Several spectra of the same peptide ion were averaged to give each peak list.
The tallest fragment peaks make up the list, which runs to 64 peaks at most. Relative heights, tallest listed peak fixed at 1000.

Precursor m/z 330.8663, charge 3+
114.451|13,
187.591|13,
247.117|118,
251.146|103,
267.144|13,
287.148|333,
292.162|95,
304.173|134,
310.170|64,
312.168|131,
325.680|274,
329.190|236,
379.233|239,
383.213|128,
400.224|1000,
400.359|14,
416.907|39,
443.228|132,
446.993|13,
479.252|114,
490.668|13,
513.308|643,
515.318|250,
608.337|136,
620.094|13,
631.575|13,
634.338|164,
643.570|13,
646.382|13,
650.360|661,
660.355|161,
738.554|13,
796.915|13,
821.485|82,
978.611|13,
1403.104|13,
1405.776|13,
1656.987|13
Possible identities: {"VAAVHLAPGR": "90%"}
Residues the ladder does not order: V1-V4, P8-R10
Ions assigned: 400.224 is y4; 650.360 is y6; 513.308 is y5; 325.680 is y6^2+; 329.190 is y3; 312.168 is y3-NH3; 251.146 is HL internal

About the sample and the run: This one is from Zea mays. These are CID spectra.